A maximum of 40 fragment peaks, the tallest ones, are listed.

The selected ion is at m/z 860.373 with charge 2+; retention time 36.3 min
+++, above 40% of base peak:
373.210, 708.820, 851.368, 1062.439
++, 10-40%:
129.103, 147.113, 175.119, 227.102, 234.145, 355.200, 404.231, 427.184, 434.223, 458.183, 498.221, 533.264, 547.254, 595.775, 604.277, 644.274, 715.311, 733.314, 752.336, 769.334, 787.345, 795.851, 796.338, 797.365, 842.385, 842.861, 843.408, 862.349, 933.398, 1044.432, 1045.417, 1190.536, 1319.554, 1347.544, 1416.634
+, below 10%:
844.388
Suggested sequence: ESSPEKEAEEGC[Propionamide]PEK (90%)
Modified residues: propionamide on C12
Molecular formula: C69H110N18O31S
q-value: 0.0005
Neutral mass: 1718.731 Da
Assigned peaks:
mz,ion
851.368,p-H2O++
373.210,y3
708.820,y12++
1062.439,y9
933.398,y8
752.336,y13++
227.102,internal-PE
129.103,y1-H2O
604.277,y5
147.113,y1
355.200,y3-H2O
1044.432,y9-H2O
1190.536,y10
1416.634,y12
733.314,y6
715.311,y6-H2O
1347.544,b12
595.775,y10++
795.851,y14++
787.345,b7
547.254,y4
769.334,b7-H2O
1045.417,y9-NH3

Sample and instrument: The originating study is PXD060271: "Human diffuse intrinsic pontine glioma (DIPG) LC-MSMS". Organism(s): Homo sapiens. Proteins were proteolysed with trypsin. Spectra from Q Exactive HF, fragmentation method HCD.